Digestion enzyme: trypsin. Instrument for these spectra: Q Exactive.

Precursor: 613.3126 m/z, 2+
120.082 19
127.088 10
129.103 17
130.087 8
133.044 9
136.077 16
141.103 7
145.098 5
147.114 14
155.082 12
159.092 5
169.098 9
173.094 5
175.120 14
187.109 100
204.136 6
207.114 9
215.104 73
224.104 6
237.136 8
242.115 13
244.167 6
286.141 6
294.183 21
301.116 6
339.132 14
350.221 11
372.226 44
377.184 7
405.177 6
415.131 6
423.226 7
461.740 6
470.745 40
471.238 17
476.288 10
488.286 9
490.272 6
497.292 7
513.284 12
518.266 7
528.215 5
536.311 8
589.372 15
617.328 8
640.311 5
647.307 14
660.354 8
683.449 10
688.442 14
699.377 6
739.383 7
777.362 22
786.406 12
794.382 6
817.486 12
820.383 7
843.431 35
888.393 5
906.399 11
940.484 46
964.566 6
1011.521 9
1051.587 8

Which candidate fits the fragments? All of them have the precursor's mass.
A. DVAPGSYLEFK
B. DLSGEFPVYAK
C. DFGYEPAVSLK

A. b and y ions matched in the spectrum: 12 for A, 1 for B and 1 for C.

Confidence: confident, 99%
Fragment assignments:
m/z 147.114: y1
m/z 294.183: y2
m/z 423.226: y3
m/z 536.311: y4
m/z 699.377: y5
m/z 786.406: y6
m/z 843.431: y7
m/z 940.484: y8
m/z 470.745: y8 2+
m/z 1011.521: y9
m/z 215.104: b2
m/z 286.141: b3
m/z 129.103: y1-H2O
m/z 130.087: y1-NH3
m/z 461.740: y8-H2O 2+
m/z 187.109: a2
m/z 127.088: int(PG-CO)
m/z 141.103: int(AP-CO)
m/z 155.082: int(PG)
m/z 169.098: int(AP)
m/z 224.104: int(PGS-H2O)
m/z 242.115: int(PGS)
m/z 405.177: int(PGSY)
m/z 518.266: int(PGSYL)
m/z 647.307: int(PGSYLE)
m/z 120.082: Imm-F
m/z 136.077: Imm-Y